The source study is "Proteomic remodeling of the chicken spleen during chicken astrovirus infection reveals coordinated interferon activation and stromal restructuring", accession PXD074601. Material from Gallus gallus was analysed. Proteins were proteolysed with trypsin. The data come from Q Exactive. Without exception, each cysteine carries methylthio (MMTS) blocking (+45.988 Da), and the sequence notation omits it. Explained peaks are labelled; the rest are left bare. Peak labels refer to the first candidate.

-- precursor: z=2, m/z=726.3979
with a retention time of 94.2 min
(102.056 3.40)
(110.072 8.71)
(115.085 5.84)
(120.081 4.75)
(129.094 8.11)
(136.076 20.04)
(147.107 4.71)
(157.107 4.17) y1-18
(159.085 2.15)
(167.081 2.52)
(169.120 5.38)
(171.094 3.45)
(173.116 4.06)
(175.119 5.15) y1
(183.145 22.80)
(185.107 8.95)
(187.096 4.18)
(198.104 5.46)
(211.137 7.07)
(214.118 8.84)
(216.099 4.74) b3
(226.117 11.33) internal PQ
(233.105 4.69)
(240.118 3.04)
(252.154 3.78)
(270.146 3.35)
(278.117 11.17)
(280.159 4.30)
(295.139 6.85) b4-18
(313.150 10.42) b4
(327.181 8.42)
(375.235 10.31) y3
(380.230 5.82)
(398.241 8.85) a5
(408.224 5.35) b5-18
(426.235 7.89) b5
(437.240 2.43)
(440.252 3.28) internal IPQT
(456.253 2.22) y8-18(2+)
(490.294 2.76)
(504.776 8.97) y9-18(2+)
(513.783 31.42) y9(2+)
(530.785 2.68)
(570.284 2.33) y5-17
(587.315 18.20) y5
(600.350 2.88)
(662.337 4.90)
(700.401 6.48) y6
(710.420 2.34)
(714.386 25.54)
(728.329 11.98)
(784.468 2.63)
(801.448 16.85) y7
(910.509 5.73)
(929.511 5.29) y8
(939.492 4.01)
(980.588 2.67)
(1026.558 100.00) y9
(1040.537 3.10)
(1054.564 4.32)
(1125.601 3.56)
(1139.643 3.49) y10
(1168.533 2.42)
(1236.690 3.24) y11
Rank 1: AGSPIPQTLPDLSR (confidence 99%)
Modifications: none
Elemental formula: C63H106N18O21
Theoretical neutral mass: 1450.7780 Da
Intensity explained: 52%
Bond coverage: 9 of 13
Neutral mass: 1450.781 Da
Residues the ladder does not order: A1-S3, P10-D11, L12-S13